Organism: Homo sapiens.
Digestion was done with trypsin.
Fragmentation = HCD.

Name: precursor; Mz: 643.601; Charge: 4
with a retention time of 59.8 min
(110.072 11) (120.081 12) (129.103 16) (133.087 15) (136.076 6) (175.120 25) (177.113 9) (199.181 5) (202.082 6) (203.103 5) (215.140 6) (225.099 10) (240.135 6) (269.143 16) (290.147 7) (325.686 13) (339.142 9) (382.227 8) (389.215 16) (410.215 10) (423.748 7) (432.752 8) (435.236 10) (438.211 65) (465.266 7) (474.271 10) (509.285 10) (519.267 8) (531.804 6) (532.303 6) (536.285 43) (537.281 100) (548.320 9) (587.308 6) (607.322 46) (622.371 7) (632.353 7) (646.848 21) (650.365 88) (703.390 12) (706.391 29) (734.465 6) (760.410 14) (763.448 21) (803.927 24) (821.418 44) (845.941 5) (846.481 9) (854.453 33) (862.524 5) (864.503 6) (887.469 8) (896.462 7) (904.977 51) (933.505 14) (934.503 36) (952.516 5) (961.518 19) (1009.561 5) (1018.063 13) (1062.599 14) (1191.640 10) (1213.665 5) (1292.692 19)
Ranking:
1. HSNVVILTTSNITEKIDVAFVDR 99%
Mods: none; Chemical formula: C113H187N31O37; Monoisotopic mass: 2570.3704 Da; Bonds covered: 21 of 22; Source protein: Pachytene checkpoint protein 2 homolog (TRIP13, Q15645); Observed mass: 2570.375 Da
Ion assignments: 110.072: immonium H, 120.081: immonium F, 175.120: y1, 202.082: int(SN), 203.103: int(TT), 215.140: int(LT), 225.099: b2, 269.143: b5++, 290.147: y2, 325.686: b6++, 339.142: b3, 382.227: b7++, 389.215: y3, 410.215: a4, 423.748: b8-H2O++, 432.752: b8++, 438.211: b4, 474.271: b9-H2O++, 509.285: a5, 519.267: b5-H2O, 531.804: y9++, 532.303: y9++ 13C, 536.285: y4, 537.281: b5, 607.322: y5, 622.371: a6, 632.353: b6-H2O, 646.848: y11++, 650.365: b6, 703.390: y12++, 706.391: y6, 760.410: y13++, 763.448: b7, 803.927: y14++, 821.418: y7, 845.941: y15-NH3++, 846.481: b8-H2O, 854.453: y15++, 864.503: b8, 896.462: y16-NH3++, 904.977: y16++, 933.505: b17++, 934.503: y8, 952.516: y17-H2O++, 961.518: y17++, 1009.561: b19-H2O++, 1018.063: y18++, 1062.599: y9, 1191.640: y10, 1292.692: y11